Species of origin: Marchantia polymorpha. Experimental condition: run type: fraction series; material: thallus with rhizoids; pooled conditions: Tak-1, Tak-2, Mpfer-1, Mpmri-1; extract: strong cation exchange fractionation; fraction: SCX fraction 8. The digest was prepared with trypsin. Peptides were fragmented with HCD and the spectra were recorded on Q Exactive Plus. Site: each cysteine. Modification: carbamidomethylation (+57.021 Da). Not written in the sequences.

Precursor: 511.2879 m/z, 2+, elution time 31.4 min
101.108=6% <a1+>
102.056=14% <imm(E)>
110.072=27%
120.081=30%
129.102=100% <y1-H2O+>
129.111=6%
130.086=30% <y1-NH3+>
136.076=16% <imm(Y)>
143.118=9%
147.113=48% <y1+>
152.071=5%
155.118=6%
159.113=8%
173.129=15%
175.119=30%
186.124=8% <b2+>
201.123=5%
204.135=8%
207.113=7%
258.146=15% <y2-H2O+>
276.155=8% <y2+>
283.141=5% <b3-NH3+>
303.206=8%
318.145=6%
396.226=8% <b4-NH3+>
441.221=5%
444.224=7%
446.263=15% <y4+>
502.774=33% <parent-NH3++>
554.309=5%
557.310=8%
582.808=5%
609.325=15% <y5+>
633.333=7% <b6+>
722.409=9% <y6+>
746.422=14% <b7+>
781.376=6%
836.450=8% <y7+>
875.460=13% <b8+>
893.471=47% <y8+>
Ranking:
1) KGNLYGLEK - very strong, 99%
Formula: C46H76N12O14; Monoisotopic mass: 1020.5604 Da; Precursor mass error: +0.8 ppm; Share of listed intensity explained: 67%; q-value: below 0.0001; Protein's organism: Marchantia polymorpha; Measured neutral mass: 1020.561 Da